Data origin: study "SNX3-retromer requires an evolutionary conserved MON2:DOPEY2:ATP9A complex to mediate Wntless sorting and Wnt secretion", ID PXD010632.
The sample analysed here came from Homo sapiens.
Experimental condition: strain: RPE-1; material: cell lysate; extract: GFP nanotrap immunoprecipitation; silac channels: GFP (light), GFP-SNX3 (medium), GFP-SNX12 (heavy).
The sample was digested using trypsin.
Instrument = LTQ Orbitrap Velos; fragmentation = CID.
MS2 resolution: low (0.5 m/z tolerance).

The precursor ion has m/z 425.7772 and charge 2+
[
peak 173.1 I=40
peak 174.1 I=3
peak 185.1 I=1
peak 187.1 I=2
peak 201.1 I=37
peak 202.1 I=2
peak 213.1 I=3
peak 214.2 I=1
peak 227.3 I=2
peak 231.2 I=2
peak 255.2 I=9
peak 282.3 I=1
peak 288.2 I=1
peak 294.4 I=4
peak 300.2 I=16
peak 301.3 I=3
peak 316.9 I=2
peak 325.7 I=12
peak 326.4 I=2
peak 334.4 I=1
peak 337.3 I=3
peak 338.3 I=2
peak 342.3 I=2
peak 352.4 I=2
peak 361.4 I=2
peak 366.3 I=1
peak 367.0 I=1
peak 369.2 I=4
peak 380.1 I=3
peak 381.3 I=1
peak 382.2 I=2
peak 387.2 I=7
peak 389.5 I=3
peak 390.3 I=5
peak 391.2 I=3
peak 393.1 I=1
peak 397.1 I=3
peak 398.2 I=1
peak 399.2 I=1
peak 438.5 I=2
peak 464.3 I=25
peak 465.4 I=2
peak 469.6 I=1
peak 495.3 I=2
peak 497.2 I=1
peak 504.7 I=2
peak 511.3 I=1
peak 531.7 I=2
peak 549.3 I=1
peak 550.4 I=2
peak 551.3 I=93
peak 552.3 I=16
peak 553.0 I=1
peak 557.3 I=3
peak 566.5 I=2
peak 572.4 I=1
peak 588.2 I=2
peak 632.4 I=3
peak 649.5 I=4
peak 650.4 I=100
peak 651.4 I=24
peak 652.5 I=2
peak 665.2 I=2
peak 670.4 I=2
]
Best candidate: SLVSGLIR[+6.0201]
Confidence in the match: secure, 99%
Modifications: a heavy SILAC label on R8 | Precursor error: +2.2 ppm | Matched intensity: 80% | Backbone bonds with an ion: 5 of 7 | Protein: Stalled ribosome sensor GCN1 (GCN1, Q92616) | Residues: 2192-2199 | Organism: Homo sapiens | Stretches of unproven order: S1-L2, G5-L6
Labelled peaks: {"294.4": "y(2)", "464.3": "y(4)", "551.3": "y(5)", "650.4": "y(6)", "325.7": "y(6)^2", "201.1": "b(2)", "300.2": "b(3)", "387.2": "b(4)", "557.3": "b(6)", "670.4": "b(7)", "390.3": "y(3)-NH3", "632.4": "y(6)-H2O", "369.2": "b(4)-H2O", "173.1": "a(2)", "465.4": "y(4)+i", "552.3": "y(5)+i", "651.4": "y(6)+i"}